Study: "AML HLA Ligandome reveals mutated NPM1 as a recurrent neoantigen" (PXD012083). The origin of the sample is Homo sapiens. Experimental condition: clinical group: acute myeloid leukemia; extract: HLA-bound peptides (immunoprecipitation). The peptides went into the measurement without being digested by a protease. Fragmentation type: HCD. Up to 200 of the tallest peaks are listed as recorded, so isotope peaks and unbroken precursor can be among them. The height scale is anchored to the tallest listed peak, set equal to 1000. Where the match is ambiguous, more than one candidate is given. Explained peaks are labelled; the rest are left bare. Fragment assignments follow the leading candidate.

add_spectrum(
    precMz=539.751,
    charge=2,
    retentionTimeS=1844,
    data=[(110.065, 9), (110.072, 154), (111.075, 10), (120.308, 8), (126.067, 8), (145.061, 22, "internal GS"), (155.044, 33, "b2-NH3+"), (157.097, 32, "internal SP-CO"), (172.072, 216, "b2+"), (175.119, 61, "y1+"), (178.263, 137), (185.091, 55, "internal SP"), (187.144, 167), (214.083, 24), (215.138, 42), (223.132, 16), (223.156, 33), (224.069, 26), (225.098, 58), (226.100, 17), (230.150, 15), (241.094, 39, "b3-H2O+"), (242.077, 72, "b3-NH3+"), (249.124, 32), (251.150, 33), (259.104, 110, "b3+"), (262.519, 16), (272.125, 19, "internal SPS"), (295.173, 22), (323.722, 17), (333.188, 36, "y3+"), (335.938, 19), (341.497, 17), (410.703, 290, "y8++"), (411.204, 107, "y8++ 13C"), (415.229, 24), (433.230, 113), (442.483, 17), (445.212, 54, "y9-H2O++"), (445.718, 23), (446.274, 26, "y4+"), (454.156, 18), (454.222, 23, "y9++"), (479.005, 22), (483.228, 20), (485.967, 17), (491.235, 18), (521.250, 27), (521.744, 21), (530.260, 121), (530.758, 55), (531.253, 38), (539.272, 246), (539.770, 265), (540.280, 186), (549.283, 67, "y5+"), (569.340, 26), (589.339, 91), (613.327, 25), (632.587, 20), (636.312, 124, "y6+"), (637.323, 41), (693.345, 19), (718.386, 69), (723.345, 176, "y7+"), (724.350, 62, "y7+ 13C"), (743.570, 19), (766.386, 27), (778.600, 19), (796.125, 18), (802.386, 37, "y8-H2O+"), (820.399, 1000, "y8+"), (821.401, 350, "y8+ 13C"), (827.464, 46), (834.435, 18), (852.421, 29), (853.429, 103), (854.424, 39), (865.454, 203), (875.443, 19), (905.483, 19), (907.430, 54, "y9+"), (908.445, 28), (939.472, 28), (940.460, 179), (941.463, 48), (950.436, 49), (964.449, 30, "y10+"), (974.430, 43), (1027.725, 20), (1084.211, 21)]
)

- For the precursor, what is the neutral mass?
  Result 1077.487 Da; calc: (m/z − 1.00728) × 2.

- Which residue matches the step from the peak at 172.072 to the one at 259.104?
  The peaks are 87.032 apart, matching serine (S) with residue mass 87.032.

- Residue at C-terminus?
  Arginine, R.

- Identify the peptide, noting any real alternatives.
  NGSPSSCIASR
Certainty: 99%

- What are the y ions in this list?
  y1, y3, y4, y5, y6, y7, y8, y9 and y10.

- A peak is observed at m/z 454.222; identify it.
  The ion y9++ accounts for m/z 454.222: the last 9 residues (SPSSCIASR), charge 2+.

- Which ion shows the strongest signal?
  Peak at m/z 820.399, assigned y8+: the last 8 residues (PSSCIASR), charge 1+.

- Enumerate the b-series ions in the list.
  b2 and b3.